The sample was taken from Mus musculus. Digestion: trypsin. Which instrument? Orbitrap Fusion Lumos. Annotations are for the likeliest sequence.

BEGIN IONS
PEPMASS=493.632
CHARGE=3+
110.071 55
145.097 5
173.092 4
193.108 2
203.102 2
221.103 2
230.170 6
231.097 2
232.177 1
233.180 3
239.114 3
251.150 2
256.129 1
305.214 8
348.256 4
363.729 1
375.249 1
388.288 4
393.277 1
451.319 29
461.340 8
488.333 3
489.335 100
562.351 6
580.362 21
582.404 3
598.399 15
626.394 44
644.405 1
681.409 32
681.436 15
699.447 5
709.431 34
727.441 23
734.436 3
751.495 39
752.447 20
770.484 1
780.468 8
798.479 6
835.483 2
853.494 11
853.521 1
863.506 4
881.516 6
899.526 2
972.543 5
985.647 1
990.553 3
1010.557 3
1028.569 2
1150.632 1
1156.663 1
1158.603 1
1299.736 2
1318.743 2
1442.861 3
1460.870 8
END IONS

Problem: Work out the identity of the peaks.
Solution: 110.071: immonium H, 145.097: TA-CO internal, 173.092: TA internal, 203.102: TE-CO internal, 221.103: HT-H2O internal, 231.097: TE internal, 239.114: HT internal, 251.150: LH internal, 305.214: cleaved tag, 348.256: a1, 451.319: y1, 461.340: a2, 489.335: b2, 562.351: y2-H2O, 580.362: y2, 598.399: a3, 626.394: b3, 681.409: y3, 699.447: a4, 709.431: b4-H2O, 727.441: b4, 734.436: y4-H2O, 752.447: y4, 770.484: a5, 780.468: b5-H2O, 798.479: b5, 835.483: y5-H2O, 853.494: y5, 881.516: b6-H2O, 899.526: b6, 972.543: y6-H2O, 990.553: y6, 1010.557: b7-H2O, 1028.569: b7

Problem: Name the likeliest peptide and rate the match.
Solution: (+304.21)-ALHTATEK(+304.21) 99%

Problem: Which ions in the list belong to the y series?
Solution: y1, y2, y3, y4, y5 and y6.

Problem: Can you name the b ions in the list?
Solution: b2, b3, b4, b5, b6 and b7.

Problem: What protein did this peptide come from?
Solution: CAP-Gly domain-containing linker protein 1 (Clip1, Q922J3), residues 543 to 550.

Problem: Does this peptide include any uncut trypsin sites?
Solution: No missed cleavages.